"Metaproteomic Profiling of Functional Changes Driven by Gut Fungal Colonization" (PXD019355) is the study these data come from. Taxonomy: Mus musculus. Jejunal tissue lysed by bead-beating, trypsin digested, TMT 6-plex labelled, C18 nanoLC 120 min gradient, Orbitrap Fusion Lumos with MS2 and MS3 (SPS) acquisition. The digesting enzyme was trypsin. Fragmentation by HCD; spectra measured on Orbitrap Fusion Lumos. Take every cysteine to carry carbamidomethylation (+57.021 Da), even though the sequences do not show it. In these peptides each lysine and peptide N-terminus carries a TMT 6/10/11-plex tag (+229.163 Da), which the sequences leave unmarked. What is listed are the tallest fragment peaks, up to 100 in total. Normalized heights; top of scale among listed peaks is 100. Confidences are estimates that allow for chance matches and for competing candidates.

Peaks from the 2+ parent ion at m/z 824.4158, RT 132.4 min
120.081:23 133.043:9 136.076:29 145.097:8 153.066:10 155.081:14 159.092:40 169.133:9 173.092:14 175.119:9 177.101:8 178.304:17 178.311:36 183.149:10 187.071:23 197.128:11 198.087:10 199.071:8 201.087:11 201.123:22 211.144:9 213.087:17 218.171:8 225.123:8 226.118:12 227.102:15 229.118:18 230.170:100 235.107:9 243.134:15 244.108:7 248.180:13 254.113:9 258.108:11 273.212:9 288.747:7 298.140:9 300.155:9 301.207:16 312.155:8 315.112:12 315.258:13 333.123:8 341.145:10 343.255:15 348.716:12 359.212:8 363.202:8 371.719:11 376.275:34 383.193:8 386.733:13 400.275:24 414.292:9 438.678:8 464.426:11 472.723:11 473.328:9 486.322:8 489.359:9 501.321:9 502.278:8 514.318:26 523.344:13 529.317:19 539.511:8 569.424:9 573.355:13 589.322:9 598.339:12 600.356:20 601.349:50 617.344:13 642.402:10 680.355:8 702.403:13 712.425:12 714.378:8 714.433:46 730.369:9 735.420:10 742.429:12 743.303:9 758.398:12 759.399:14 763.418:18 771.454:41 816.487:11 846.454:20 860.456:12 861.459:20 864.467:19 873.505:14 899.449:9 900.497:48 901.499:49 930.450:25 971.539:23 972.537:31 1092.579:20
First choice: LGEAYTVEWGFF
Chance of being right: 0.75
Other possibilities: none in contention
Precursor neutral mass: 1646.817 Da
Ion assignments:
imm. F 120.081
imm. Y 136.076
imm. W 159.092
whole tag 230.170
a1 315.258
b1 343.255
b2 400.275
a3 501.321
b3 529.317
b4 600.356
a5 735.420
b5 763.418
b6-H2O 846.454
b6 864.467
b8 1092.579